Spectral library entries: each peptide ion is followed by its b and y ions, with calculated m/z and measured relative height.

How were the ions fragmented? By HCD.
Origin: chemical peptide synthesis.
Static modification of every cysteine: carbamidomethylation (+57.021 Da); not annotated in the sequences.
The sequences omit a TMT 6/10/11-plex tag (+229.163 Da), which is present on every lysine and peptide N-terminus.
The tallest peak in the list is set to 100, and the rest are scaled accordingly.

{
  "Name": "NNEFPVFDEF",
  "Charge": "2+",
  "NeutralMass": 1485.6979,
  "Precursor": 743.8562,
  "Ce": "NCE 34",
  "data": [[166.0863,13,"y1"],[295.1288,5,"y2"],[410.1558,3,"y3"],[458.2561,8,"b2"],[557.2242,2,"y4"],[587.2986,63,"b3"],[734.3671,100,"b4"],[753.3454,5,"y6"],[831.4199,10,"b5"],[930.4882,38,"b6"],[1077.5566,6,"b7"],[1192.5836,7,"b8"],[1321.6262,1,"b9"]]
}

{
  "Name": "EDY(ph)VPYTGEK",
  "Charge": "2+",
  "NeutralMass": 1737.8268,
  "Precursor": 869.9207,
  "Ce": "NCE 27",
  "data": [[359.2128,25,"b1"],[376.2757,40,"y1"],[474.2397,55,"b2"],[505.3183,7,"y2"],[562.3398,25,"y3"],[663.3875,26,"y4"],[717.2694,24,"b3"],[816.3378,88,"b4"],[826.4508,5,"y5"],[913.3906,3,"b5"],[923.5035,100,"y6"],[1022.5720,8,"y7"],[1076.4539,14,"b6"],[1265.6017,23,"y8"],[1363.5657,10,"b9"],[1380.6285,11,"y9"]]
}

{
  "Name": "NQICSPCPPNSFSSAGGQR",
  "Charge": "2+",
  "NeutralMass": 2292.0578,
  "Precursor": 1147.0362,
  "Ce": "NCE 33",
  "data": [[175.1190,22,"y1"],[344.2131,41,"b1"],[360.1990,6,"y3"],[417.2205,20,"y4"],[472.2717,99,"b2"],[488.2576,16,"y5"],[575.2896,14,"y6"],[585.3558,95,"b3"],[662.3217,24,"y7"],[745.3864,70,"b4"],[809.3900,9,"y8"],[832.4185,100,"b5"],[896.4221,18,"y9"],[1010.4650,8,"y10"],[1089.5018,78,"b7"],[1107.5178,17,"y11"],[1186.5547,11,"b8"],[1204.5706,97,"y12"],[1364.6012,8,"y13"],[1461.6539,43,"y14"],[1548.6859,26,"y15"],[1708.7167,16,"y16"]]
}